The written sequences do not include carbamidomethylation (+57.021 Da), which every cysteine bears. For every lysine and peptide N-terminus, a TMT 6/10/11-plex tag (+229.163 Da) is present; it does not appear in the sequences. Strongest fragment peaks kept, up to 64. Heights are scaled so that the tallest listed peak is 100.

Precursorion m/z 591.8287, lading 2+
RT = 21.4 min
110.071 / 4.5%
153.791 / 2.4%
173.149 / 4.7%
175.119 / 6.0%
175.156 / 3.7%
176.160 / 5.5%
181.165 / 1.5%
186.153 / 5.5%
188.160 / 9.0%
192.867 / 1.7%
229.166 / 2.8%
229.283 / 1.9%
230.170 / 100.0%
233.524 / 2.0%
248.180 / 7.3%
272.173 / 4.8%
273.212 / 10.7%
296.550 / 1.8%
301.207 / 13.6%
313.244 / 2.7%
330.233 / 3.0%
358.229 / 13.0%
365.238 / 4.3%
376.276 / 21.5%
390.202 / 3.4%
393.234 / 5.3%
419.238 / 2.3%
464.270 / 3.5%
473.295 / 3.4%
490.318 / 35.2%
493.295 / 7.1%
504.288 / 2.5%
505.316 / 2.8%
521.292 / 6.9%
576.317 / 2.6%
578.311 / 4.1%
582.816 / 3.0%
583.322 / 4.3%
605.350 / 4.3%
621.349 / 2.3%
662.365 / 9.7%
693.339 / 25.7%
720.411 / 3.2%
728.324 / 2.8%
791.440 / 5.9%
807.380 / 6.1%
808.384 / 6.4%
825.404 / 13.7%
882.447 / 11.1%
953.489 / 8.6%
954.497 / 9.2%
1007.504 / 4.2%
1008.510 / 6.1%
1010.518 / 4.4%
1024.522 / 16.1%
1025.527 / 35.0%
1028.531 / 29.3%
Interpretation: AGYGDNK
ID confidence: very high
PTMs: only the fixed ones | Theoretical neutral mass: 1181.6446 Da | Mass error: -1.5 ppm | Matched intensity: 53% | Organism: Mus musculus | Measured neutral mass: 1181.643 Da | Order not fixed by the main ion series: none
Annotated peaks: cleaved tag 230.170; a1 273.212; b1 301.207; a2 330.233; b2 358.229; y1 376.276; y2-NH3 473.295; y2 490.318; a3 493.295; b3 521.292; b4 578.311; parent-NH3++ 583.322; y3 605.350; y4 662.365; b5 693.339; b6 807.380; y6 882.447

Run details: Organisms in this study: Homo sapiens and Mus musculus. Sample details: method: TMT isobaric labelling, high pH reversed-phase fractionation, nanoLC-MS/MS DDA; fraction: fraction 10. Proteolysis: trypsin. Precursors were fragmented using HCD.